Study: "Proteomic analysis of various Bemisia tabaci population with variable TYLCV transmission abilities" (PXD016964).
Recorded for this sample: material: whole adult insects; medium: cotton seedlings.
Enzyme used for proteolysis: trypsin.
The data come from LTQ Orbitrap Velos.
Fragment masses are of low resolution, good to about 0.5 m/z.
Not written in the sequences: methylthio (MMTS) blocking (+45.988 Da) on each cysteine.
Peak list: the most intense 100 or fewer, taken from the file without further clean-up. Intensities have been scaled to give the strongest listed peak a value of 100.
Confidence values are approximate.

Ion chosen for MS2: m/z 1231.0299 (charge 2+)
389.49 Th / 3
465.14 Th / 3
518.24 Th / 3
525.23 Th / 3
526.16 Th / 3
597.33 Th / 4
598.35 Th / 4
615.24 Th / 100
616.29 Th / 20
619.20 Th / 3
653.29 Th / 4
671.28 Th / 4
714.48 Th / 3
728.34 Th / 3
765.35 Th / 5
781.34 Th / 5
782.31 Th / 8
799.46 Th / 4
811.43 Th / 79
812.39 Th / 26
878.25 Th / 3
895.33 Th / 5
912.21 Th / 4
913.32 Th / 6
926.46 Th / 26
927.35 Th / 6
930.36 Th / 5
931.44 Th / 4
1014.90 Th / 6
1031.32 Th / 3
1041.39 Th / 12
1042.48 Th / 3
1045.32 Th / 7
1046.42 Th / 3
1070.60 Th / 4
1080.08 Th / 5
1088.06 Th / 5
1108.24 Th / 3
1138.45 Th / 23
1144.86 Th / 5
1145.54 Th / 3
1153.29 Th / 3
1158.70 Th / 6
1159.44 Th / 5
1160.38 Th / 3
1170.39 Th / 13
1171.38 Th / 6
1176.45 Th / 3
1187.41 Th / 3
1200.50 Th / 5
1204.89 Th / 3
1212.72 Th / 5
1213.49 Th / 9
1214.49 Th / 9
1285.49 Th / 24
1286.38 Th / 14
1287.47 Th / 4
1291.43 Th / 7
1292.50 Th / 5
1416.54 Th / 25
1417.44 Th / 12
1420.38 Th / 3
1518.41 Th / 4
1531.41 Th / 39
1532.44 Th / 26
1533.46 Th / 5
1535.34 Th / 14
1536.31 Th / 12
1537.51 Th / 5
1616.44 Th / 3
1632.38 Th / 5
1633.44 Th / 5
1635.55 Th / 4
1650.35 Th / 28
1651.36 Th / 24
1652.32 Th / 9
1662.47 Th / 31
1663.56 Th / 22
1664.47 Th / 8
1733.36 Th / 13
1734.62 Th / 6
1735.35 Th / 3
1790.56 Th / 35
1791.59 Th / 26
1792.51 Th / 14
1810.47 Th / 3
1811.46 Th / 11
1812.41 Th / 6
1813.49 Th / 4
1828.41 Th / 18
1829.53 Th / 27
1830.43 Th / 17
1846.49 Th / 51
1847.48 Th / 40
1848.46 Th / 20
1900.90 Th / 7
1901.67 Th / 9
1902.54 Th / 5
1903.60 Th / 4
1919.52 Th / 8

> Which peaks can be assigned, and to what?
m/z 518.24: y4
m/z 615.24: y5
m/z 811.43: y7
m/z 926.46: y8
m/z 1041.39: y9
m/z 1170.39: y10
m/z 1285.49: y11
m/z 1416.54: y12
m/z 1531.41: y13
m/z 1662.47: y14
m/z 1733.36: y15
m/z 1790.56: y16
m/z 1144.86: y20 2+
m/z 671.28: b6
m/z 728.34: b7
m/z 930.36: b9
m/z 1045.32: b10
m/z 1176.45: b11
m/z 1291.43: b12
m/z 1420.38: b13
m/z 1535.34: b14
m/z 1650.35: b15
m/z 1846.49: b17
m/z 1153.29: y10-NH3
m/z 1901.67: y17-NH3
m/z 525.23: b5-H2O
m/z 526.16: b5-NH3
m/z 653.29: b6-H2O
m/z 781.34: b8-H2O
m/z 782.31: b8-NH3
m/z 912.21: b9-H2O
m/z 913.32: b9-NH3
m/z 1518.41: b14-NH3
m/z 1632.38: b15-H2O
m/z 1828.41: b17-H2O
m/z 1829.53: b17-NH3
m/z 616.29: y5 M+1
m/z 812.39: y7 M+1
m/z 927.35: y8 M+1
m/z 931.44: b9 M+1
m/z 1042.48: y9 M+1
m/z 1046.42: b10 M+1
m/z 1171.38: y10 M+1
m/z 1286.38: y11 M+1
m/z 1292.50: b12 M+1
m/z 1417.44: y12 M+1
m/z 1532.44: y13 M+1
m/z 1536.31: b14 M+1
m/z 1651.36: b15 M+1
m/z 1663.56: y14 M+1
m/z 1791.59: y16 M+1
m/z 1830.43: b17-NH3 M+1
m/z 1847.48: b17 M+1
m/z 1902.54: y17-NH3 M+1

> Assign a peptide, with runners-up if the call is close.
ATNQQQGAMDMDEDDPVPEITR
Reliability: firm

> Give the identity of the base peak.
The peak at m/z 615.24 belongs to y5, i.e. the last 5 residues (PEITR), charge 1+.

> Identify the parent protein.
vesicle-fusing ATPase (BEMITA_LOCUS9787, A0A9P0G2J7), residues 712 to 733 (not unique: other genes encoding it, 1).

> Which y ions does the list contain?
y4, y5, y7, y8, y9, y10, y11, y12, y13, y14, y15, y16 and y20.

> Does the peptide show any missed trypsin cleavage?
Zero.